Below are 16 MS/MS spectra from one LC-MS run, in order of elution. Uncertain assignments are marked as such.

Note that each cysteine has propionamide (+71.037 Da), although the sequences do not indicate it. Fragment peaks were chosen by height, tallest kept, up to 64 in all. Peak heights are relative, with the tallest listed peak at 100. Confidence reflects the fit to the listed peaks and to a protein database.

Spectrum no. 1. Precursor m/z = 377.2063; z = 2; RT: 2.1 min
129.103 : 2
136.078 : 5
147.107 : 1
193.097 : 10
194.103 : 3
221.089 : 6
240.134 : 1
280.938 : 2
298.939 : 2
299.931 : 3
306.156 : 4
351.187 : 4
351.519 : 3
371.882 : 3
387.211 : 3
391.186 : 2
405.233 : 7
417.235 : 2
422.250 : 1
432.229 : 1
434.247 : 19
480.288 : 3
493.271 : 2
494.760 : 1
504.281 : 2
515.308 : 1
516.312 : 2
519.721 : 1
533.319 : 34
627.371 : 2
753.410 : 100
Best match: no confident match

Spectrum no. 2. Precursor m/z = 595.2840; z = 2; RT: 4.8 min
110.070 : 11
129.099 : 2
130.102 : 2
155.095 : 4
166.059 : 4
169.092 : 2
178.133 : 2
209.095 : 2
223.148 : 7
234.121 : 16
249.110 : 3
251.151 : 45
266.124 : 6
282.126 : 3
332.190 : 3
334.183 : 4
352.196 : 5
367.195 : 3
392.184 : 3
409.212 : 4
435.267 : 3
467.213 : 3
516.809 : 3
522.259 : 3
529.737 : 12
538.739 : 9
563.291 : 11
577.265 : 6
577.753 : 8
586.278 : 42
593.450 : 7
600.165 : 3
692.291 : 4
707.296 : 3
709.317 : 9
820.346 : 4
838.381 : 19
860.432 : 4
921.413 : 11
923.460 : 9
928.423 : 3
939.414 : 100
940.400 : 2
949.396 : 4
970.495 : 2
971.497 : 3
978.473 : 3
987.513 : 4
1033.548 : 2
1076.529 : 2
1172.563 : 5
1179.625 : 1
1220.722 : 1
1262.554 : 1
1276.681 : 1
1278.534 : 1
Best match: no peptide assigned

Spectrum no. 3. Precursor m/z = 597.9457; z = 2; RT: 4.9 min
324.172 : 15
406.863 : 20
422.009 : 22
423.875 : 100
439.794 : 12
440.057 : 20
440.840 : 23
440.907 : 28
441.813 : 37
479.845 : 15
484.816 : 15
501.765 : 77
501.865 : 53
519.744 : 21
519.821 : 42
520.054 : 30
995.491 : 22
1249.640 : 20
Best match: no confident match

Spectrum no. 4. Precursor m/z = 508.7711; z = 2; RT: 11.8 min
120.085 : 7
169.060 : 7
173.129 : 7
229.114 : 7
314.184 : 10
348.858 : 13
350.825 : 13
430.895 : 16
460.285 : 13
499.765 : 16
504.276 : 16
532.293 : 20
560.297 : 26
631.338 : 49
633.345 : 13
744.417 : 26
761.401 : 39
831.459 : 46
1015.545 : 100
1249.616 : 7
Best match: ANSLAANLDK [90%]
Theoretical neutral mass: 1015.5298 Da; Matched intensity: 38%; Protein match: Myosin heavy chain, fast skeletal muscle (LOC127352666, A0A8C4HIK8); Order not shown by the fragments: A1-N2, A6-K10
Marked peaks:
* 631.338 = y6
* 831.459 = y8
* 560.297 = y5
* 744.417 = y7
* 499.765 = p-H2O 2+
* 169.060 = b2-NH3

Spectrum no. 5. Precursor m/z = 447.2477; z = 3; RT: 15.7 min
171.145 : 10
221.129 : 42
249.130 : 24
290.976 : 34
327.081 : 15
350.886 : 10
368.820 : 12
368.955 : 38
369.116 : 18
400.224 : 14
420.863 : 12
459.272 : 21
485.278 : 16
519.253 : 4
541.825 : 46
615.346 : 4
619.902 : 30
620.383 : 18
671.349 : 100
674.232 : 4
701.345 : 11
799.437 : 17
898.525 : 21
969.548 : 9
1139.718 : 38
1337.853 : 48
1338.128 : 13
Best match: GEALGLSQPRSPK [80%]
Marked peaks:
* 541.825 = y10 2+
* 799.437 = y7
* 485.278 = y9 2+
* 400.224 = y7 2+
* 969.548 = y9

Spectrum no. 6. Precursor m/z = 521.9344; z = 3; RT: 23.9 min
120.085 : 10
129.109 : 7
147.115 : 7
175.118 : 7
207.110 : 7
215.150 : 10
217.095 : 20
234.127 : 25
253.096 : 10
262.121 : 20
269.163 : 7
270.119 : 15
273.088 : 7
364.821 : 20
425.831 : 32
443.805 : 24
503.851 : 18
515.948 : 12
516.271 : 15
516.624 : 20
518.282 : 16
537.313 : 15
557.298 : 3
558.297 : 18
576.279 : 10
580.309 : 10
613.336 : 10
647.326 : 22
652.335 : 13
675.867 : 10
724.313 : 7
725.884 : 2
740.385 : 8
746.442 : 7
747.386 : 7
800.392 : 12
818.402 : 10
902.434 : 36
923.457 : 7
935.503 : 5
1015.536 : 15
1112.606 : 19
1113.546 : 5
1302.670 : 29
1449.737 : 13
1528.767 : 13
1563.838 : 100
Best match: no peptide assigned

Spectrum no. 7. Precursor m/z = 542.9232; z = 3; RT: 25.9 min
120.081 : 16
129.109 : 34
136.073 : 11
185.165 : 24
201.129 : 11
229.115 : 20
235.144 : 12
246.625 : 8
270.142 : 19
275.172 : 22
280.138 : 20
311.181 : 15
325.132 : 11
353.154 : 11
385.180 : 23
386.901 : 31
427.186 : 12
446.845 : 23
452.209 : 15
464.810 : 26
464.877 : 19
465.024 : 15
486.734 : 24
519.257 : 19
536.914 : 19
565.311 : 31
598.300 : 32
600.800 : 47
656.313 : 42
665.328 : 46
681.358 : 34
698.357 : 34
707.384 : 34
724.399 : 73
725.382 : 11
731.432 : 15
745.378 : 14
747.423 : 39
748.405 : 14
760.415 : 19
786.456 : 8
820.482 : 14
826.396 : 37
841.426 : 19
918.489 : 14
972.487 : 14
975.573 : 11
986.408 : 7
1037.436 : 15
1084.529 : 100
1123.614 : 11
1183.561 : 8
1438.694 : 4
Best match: no peptide assigned

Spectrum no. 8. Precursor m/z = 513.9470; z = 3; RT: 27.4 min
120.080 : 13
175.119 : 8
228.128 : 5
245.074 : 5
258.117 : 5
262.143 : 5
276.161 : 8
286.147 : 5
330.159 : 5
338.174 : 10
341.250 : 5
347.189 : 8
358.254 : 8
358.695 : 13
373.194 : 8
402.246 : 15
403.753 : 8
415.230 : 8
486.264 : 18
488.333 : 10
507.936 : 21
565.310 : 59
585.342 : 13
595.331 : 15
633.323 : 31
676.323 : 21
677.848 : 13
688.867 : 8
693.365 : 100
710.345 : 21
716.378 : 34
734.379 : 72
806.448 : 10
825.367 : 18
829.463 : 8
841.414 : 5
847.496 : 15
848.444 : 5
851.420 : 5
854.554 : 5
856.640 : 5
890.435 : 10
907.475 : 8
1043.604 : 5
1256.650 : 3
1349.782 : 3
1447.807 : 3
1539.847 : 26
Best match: RESIFTIQYNIR [95%]
Theoretical neutral mass: 1538.8205 Da; Matched intensity: 59%; Protein match: Myosin-7B (LOC127361202, A0A8P4GME8); Order not shown by the fragments: R1-E2, S3-I4, N10-I11
Marked peaks:
* 693.365 = y5
* 734.379 = b6
* 565.310 = y4
* 716.378 = b6-H2O
* 633.323 = b5
* 507.936 = p-H2O 3+
* 486.264 = b4
* 402.246 = y3
* 120.080 = Imm-F
* 358.695 = b6-H2O 2+
* 806.448 = y6
* 175.119 = y1
* 347.189 = y5 2+
* 415.230 = b7-H2O 2+
* 829.463 = b7-H2O
* 286.147 = b2

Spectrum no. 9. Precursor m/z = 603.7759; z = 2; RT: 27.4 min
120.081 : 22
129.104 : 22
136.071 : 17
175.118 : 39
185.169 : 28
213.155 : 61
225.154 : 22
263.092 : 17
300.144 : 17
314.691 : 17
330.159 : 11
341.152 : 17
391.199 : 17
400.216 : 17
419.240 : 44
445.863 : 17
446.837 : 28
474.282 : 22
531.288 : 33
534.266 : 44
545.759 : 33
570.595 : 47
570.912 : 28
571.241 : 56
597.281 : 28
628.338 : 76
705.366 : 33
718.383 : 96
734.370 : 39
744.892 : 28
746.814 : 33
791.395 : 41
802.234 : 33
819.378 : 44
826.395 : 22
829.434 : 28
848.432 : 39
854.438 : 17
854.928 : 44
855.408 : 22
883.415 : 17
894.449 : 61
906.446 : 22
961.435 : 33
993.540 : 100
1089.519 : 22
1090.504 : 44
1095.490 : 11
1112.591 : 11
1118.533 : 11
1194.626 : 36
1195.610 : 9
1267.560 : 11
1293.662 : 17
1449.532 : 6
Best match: no peptide assigned

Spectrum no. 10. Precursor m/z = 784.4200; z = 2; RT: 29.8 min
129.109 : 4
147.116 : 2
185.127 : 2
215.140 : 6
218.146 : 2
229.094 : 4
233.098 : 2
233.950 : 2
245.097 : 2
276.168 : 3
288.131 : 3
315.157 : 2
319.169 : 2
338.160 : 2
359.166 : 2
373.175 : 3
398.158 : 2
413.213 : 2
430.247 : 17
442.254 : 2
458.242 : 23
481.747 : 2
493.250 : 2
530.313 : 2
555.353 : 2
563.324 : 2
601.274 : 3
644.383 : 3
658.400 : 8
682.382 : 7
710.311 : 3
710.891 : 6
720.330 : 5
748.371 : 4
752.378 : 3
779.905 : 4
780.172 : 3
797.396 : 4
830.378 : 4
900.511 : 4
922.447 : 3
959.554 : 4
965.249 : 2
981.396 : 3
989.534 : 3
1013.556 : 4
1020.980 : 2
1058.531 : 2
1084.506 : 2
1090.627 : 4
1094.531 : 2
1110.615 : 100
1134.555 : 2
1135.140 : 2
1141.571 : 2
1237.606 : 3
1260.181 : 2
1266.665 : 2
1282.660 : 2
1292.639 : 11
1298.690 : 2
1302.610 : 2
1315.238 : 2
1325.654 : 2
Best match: FKSDMTSIPMVLAK [45%]
Marked peaks:
* 1292.639 = y12
* 658.400 = y6
* 710.891 = y13 2+
* 959.554 = y9
* 276.168 = b2
* 710.311 = b6
* 1237.606 = b11
* 218.146 = y2

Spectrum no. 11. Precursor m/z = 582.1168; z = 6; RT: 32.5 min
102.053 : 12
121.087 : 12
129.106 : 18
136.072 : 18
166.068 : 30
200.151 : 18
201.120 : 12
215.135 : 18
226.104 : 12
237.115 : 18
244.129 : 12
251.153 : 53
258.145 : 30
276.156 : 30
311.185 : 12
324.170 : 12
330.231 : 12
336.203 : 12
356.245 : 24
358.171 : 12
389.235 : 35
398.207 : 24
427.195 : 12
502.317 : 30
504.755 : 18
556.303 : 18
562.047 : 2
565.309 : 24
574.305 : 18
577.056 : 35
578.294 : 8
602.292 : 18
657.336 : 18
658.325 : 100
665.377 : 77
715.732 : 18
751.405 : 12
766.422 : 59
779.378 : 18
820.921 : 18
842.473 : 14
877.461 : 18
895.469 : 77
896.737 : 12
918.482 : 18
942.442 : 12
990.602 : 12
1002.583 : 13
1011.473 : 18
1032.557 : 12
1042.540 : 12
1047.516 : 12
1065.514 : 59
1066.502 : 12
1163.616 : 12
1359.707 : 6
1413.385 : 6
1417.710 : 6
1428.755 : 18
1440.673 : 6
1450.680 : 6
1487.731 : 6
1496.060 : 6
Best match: not identified

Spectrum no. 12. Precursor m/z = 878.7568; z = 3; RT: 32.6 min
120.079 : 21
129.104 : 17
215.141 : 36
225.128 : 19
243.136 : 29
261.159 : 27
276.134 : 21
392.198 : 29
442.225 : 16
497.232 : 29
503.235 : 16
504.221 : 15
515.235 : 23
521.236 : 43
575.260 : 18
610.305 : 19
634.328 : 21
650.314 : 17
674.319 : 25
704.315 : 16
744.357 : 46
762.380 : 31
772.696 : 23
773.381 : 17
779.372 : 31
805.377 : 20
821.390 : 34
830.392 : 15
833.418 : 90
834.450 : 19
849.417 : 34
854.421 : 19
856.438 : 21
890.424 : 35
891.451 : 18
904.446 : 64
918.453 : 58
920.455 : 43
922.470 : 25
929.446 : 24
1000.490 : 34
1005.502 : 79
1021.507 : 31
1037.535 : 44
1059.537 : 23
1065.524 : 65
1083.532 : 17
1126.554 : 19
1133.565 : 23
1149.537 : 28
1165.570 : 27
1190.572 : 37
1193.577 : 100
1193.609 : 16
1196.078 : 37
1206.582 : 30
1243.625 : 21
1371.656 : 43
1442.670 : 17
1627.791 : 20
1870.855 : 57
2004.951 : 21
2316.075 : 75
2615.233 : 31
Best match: ELEEISERLEEAGGATSAQIEMNK [50%] or ELEELSERLEEAGGATSAQIEMNK [50%]
Marked peaks for the first candidate:
* 833.418 = y7
* 744.357 = y6-H2O
* 920.455 = y8
* 521.236 = y4
* 215.141 = a2
* 849.417 = b16-NH3 2+
* 762.380 = y6
* 1021.507 = y9
* 1206.582 = y12
* 243.136 = b2
* 392.198 = y3
* 1149.537 = y11
* 261.159 = y2
* 634.328 = y5
* 225.128 = b2-H2O
* 129.104 = y1-H2O
* 503.235 = y4-H2O
* 830.392 = b7
* 504.221 = y4-NH3

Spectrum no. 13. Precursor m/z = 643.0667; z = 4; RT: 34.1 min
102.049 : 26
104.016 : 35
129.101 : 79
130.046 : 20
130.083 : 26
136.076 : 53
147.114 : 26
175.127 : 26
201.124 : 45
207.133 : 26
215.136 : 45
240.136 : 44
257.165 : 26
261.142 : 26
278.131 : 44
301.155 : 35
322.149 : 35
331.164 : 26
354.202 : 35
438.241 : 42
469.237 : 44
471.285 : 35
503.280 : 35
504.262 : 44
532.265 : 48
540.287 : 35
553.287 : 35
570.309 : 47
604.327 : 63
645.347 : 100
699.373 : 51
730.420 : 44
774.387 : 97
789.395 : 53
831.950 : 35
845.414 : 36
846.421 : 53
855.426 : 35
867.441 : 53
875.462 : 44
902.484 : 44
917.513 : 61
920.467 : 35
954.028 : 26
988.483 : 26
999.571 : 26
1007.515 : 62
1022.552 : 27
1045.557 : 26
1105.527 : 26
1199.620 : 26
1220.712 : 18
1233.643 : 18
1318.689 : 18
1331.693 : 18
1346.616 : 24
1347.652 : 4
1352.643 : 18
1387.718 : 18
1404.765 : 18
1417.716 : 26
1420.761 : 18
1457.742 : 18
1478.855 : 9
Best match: no confident match

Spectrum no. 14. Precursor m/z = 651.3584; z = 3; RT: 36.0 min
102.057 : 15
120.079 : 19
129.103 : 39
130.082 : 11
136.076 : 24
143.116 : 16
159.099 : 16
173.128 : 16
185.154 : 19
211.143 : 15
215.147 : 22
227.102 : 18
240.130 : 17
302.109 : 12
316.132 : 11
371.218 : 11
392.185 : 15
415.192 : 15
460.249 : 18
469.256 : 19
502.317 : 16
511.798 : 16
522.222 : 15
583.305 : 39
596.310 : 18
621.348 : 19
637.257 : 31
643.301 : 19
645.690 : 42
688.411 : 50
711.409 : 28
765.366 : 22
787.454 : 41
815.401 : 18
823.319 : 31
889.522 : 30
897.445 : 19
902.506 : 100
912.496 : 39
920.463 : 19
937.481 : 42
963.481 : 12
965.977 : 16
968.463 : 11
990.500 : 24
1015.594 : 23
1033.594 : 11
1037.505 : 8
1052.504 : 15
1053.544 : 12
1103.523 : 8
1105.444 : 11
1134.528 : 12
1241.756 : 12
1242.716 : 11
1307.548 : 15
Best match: KPVKEEPEIDVWELLK [90%]
Theoretical neutral mass: 1951.0666 Da; Matched intensity: 42%; Order not shown by the fragments: P2-E6, P7-E8, E13-K16
Marked peaks:
* 902.506 = y7
* 688.411 = y5
* 937.481 = b8
* 645.690 = p-NH3 3+
* 129.103 = y1-H2O
* 583.305 = b10 2+
* 912.496 = y15 2+
* 711.409 = b6
* 1015.594 = y8
* 469.256 = b8 2+
* 920.463 = b8-NH3
* 621.348 = y10 2+
* 460.249 = b8-H2O 2+
* 502.317 = y4
* 102.057 = Imm-E

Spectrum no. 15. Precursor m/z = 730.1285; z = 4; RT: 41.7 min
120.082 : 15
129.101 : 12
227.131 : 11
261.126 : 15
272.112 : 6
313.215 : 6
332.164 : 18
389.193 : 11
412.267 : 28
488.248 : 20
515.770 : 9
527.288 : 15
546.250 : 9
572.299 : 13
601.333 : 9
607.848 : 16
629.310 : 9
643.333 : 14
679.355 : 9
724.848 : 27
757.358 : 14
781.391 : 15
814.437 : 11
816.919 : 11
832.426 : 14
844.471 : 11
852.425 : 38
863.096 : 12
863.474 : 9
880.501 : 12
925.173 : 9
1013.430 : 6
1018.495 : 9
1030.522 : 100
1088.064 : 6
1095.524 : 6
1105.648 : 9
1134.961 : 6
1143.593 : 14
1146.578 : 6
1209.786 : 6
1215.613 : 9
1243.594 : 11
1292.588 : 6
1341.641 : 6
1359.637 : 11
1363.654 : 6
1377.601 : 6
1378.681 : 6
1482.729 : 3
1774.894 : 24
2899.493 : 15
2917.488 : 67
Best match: VDDDIIITSPNKTRTTEDLFAM[Oxidation]IHR [30%]
Marked peaks:
* 2917.488 = p
* 120.082 = Imm-F
* 643.333 = y5
* 572.299 = y4
* 1018.495 = y8
* 1363.654 = b24-NH3 2+

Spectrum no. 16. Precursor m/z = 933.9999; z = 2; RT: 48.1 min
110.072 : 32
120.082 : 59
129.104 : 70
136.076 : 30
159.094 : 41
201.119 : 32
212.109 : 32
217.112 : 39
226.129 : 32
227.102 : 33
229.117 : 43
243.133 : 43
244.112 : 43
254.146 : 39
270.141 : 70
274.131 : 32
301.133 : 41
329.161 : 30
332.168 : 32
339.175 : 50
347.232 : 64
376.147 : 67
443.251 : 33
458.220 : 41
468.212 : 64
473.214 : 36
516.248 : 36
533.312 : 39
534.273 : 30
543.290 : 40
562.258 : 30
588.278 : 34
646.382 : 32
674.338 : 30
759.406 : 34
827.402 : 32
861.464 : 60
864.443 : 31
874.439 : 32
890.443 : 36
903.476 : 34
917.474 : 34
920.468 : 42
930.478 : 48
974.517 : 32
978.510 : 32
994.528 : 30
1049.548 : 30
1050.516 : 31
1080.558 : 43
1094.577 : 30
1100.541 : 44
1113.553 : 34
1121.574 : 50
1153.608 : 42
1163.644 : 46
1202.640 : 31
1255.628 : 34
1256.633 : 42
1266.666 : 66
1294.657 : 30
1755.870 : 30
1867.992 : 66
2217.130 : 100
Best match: unknown

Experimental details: The sample is from Dicentrarchus labrax. Myofibrillar (Tris/DTT/SDS) or sarcoplasmic (Tris) muscle extracts, acrylamide alkylation, short-GeLC in-gel trypsin digestion, C18 cleanup; nanoLC ChromXP C18 45 min gradient, TripleTOF 5600, IDA library of pooled mixture then SWATH per pool. Experimental condition: run type: pooled QC. Digestion: trypsin. For these measurements the instrument was TripleTOF 5600.